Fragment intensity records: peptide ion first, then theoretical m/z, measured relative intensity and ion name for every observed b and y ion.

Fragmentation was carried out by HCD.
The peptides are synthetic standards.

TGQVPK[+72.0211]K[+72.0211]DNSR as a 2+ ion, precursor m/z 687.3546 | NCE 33
159.076 <141> b2
175.119 <338> y1
287.135 <423> b3
376.194 <53> y3
386.203 <114> b4
494.757 <281> y7++
691.337 <53> y5
891.453 <69> y6
988.506 <1000> y7
1087.574 <118> y8
1199.590 <99> b10

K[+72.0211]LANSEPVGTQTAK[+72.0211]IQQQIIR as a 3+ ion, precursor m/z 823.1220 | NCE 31
175.119 <1000> y1
288.203 <261> y2
314.207 <343> b2
385.245 <281> b3
401.287 <249> y3
406.711 <41> b7++
449.777 <29> y7++
456.245 <226> b8++
484.756 <35> b9++
499.287 <216> b4
529.346 <225> y4
549.835 <22> y8++
649.833 <46> b12++
657.404 <420> y5
715.362 <369> b6
750.431 <22> y12++
778.941 <15> y13++
785.463 <735> y6
877.002 <67> y15++
898.547 <409> y7
911.483 <57> b8
968.505 <45> b9
1069.552 <144> b10
1098.663 <506> y8
1169.700 <292> y9
1197.611 <118> b11
1270.748 <270> y10
1298.659 <8> b12
1369.696 <82> b13
1398.806 <63> y11
1569.812 <23> b14
1682.896 <15> b15

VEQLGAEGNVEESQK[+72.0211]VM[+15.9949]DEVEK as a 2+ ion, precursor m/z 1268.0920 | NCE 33
147.113 <111> y1
229.118 <283> b2
276.155 <122> y2
357.177 <1000> b3
375.224 <113> y3
470.261 <133> b4
504.266 <239> y4
527.282 <82> b5
598.320 <125> b6
619.293 <239> y5
727.362 <59> b7
766.329 <439> y6
865.397 <296> y7
997.495 <94> b10
1065.513 <174> y8
1193.572 <96> y9
1280.604 <171> y10
1409.646 <155> y11
1538.689 <196> y12
1637.757 <69> y13
1937.865 <80> y16

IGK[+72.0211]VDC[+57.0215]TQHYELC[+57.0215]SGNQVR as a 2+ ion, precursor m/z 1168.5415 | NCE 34
175.119 <299> y1
274.187 <93> y2
371.229 <1000> b3
402.246 <106> y3
470.297 <136> b4
516.289 <69> y4
573.310 <121> y5
660.342 <215> y6

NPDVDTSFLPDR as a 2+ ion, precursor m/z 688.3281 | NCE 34
175.119 <1000> y1
212.103 <621> b2
327.130 <106> b3
387.199 <411> y3
426.198 <82> b4
500.283 <156> y4
647.351 <103> y5
734.383 <177> y6
835.431 <156> y7
950.458 <329> y8
1049.526 <115> y9
1164.553 <56> y10

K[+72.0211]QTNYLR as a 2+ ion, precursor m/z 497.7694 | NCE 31
175.119 <351> y1
288.203 <125> y2
329.182 <258> b2
333.682 <2> y5++
354.172 <88> b5++
397.711 <6> y6++
430.230 <57> b3
451.266 <80> y3
544.273 <13> b4
565.309 <186> y4
666.357 <1000> y5
707.336 <24> b5
794.416 <372> y6
820.420 <4> b6

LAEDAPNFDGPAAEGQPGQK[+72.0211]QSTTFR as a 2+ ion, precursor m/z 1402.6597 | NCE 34
175.119 <103> y1
423.235 <100> y3
524.283 <64> y4
611.315 <218> y5
739.373 <113> y6
939.489 <137> y7
1124.569 <100> y9
1221.622 <1000> y10
1406.702 <172> y12
1535.745 <201> y13
1606.782 <85> y14
1831.893 <156> y17